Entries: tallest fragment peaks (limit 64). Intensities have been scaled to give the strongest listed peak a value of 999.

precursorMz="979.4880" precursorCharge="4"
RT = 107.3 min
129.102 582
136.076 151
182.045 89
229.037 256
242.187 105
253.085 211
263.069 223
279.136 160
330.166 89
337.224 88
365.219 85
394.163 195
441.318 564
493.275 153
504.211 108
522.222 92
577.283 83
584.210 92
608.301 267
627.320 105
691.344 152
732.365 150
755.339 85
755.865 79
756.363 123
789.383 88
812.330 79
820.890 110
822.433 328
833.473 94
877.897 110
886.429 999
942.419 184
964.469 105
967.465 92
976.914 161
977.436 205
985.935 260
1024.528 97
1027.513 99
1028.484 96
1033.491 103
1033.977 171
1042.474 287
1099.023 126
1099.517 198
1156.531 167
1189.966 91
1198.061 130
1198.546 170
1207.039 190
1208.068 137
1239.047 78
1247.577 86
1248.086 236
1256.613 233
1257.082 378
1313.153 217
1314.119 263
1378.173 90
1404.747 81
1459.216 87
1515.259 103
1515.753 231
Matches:
#1 KKAIPPGC(cam)GDEVEEEDESILDTVIKYLPGPLQDM(ox)L, 99%
Modified residues: carbamidomethylation on C8 and oxidation on M34
Theoretical neutral mass: 3913.9217 Da
Explained intensity: 76%
Bond coverage: 21 of 34
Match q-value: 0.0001
Protein match: Complexin-1 (CPLX1, O14810)
Location: 98-132
Species: Homo sapiens
Observed mass: 3913.923 Da
Order taken from the database: A3-I4, P5-D10, V12-E13, E15-D16, K25-L27, P30-L31, M34-L35
Peak identities: y2 (279.136) | y3 (394.163) | y4 (522.222) | y6 (732.365) | y7 (789.383) | y8 (886.429) | b2^2+ (129.102) | b4 (441.318) | b10 (1024.528) | b11^2+ (577.283) | b13^2+ (691.344) | b14^2+ (755.865) | b16^2+ (877.897) | b17^2+ (942.419) | b18^2+ (985.935) | b19^2+ (1042.474) | b20^2+ (1099.023) | b21^2+ (1156.531) | b22^2+ (1207.039) | b23^2+ (1256.613) | b24^2+ (1313.153) | b27^2+ (1515.259) | y3-CH4SO (330.166) | y4-H2O (504.211) | y8-CH4SO (822.433) | b18-H2O^2+ (976.914) | b18-NH3^2+ (977.436) | b19-H2O^2+ (1033.491) | b19-NH3^2+ (1033.977) | b22-H2O^2+ (1198.061) | b22-NH3^2+ (1198.546) | b23-H2O^2+ (1247.577) | b23-NH3^2+ (1248.086) | internal IK (242.187) | internal DM(ox) (263.069) | internal IPPG (365.219) | internal PGPLQ (493.275) | internal PPGC(cam)GD (584.210) | internal PGPLQD (608.301) | Y immonium (136.076) | b14^2+ isotope (756.363) | b20^2+ isotope (1099.517) | b27^2+ isotope (1515.753)

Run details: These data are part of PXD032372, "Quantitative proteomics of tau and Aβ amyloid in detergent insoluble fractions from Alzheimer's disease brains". Organism of origin: Homo sapiens. The proteins had been digested by Lys-N. Mass spectrometer: Orbitrap Eclipse. Fragmentation method: HCD.